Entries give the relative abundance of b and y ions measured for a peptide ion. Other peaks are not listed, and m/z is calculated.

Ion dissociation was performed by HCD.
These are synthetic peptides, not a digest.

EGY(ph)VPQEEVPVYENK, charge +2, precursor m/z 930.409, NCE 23
1331.648/100 "y11"
749.383/59 "y6"
666.328/48 "y11++"
529.169/42 "b4"
430.101/30 "b3"
1111.434/29 "b9"
715.862/13 "y12++"
837.377/12 "y13++"
1106.536/11 "y9"
553.262/9 "y4"
977.494/9 "y8"
1234.595/4 "y10"
1430.716/4 "y12"
261.156/3 "y2"

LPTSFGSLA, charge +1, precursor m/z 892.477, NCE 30
690.346/100 "b7"
399.224/84 "b4"
779.393/79 "y8"
211.144/68 "b2"
603.314/54 "b6"
546.292/53 "b5"
803.430/37 "b8"
494.261/32 "y5"

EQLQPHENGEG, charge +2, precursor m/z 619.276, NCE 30
739.301/100 "y7"
258.108/34 "b2"
980.443/28 "y9"
642.248/17 "y6"
867.359/9 "y8"
371.193/7 "b3"
517.239/4 "b9++"
862.405/3 "b7"

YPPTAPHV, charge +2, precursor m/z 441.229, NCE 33
352.198/100 "y3"
621.336/96 "y6"
359.698/55 "y7++"
255.145/42 "y2"
311.171/31 "y6++"
261.123/18 "b2"
423.235/18 "y4"
118.086/14 "y1"
524.283/13 "y5"
718.388/11 "y7"

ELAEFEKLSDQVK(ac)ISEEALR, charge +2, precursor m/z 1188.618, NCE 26
1416.733/100 "y12"
1214.674/94 "y10"
704.357/84 "y6"
1162.563/71 "b10"
1529.817/67 "y13"
960.504/65 "b8"
987.547/58 "y8"
817.441/41 "y7"
829.460/32 "y14++"
1329.701/32 "y11"
175.119/26 "y1"
719.325/26 "b6"
967.515/24 "y16++"
1067.555/22 "y18++"
488.283/21 "y4"
1047.536/21 "b9"
1086.615/21 "y9"
1032.036/20 "y17++"
847.420/18 "b7"
893.981/17 "y15++"
443.214/16 "b4"
590.282/15 "b5"
359.240/14 "y3"
1672.879/13 "b14"
314.171/9 "b3"
617.325/7 "y5"
1389.690/7 "b12"
1124.097/6 "y19++"
1559.795/5 "b13"
243.134/4 "b2"

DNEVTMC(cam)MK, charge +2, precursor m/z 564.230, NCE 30
670.272/100 "y5"
230.077/47 "b2"
769.341/46 "y6"
359.120/36 "b3"
438.184/28 "y3"
898.383/24 "y7"
569.224/23 "y4"
278.153/10 "y2"
147.113/8 "y1"
335.640/2 "y5++"
458.188/2 "b4"